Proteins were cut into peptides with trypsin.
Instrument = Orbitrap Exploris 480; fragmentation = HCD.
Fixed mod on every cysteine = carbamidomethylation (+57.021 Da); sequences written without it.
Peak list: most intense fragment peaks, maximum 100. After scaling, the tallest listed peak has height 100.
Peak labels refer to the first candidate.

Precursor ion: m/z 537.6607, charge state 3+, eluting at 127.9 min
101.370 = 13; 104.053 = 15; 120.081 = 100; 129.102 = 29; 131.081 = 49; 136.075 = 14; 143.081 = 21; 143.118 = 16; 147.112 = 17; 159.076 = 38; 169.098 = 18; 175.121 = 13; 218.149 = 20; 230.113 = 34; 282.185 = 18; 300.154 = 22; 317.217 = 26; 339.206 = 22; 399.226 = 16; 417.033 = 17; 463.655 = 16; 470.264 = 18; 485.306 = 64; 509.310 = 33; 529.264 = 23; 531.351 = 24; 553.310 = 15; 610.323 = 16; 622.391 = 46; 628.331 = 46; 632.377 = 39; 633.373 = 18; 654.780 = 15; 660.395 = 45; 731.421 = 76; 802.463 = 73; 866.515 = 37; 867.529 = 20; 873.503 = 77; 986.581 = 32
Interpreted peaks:
imm. F 120.081
y1-H2O 129.102
y1 147.112
y3 317.217
b3 339.206
y5 485.306
b5 509.310
b6 622.391
y6 632.377
b8 866.515
Possible peptides:
1. IPQIGLPFLFPAIGK | 0.50
2. IPQIGIPFLFPAIGK | 0.50
These differ only by I and L, which have the same mass.
Likely also present: SAAVDLAIAAAETVLAK [z=3] - b2 159.076, y2 218.149, b3 230.113, y5 531.351, b7 628.331, y6 660.395, y8 802.463, y9 873.503, y10 986.581